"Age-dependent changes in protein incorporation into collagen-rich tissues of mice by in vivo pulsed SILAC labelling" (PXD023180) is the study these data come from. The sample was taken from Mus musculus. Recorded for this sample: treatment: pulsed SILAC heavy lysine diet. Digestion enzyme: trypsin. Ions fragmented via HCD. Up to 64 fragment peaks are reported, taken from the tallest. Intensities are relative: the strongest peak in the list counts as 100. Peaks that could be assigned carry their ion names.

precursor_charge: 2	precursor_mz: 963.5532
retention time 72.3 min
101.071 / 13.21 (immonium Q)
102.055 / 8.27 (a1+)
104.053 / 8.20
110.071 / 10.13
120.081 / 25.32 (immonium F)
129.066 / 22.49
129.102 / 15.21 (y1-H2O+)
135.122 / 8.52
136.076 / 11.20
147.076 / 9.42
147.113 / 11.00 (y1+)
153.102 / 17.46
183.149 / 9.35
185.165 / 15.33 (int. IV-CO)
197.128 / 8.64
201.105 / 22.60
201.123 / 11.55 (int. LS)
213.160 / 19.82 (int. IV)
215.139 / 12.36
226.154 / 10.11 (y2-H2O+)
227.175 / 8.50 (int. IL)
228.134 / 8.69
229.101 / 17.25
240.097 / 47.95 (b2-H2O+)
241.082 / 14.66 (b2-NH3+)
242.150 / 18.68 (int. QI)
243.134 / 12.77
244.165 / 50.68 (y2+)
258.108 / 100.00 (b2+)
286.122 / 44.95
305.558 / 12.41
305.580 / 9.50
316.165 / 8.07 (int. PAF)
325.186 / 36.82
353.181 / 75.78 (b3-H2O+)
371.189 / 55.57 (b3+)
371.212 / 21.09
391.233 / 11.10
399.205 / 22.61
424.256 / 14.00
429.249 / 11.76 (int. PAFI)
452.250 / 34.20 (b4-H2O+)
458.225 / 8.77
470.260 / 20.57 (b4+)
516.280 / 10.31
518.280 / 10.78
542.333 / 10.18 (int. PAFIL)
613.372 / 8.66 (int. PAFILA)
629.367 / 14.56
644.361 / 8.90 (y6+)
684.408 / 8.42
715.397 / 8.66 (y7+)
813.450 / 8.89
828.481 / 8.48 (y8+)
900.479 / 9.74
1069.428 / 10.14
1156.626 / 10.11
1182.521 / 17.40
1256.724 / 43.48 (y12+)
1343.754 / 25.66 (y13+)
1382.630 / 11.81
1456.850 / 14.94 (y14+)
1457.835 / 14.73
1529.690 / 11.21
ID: EQIVLSPAFILAAESLPK 99%
Modified residues: none
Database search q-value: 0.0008
Protein match: Collagen alpha-3(VI) chain (Col6a3, E9PWQ3)
Organism: Mus musculus
Measured neutral mass: 1925.092 Da
Peptide ends: one end was not made by the enzyme
Order not shown by the fragments: E1-Q2, P7-I10, A13-L16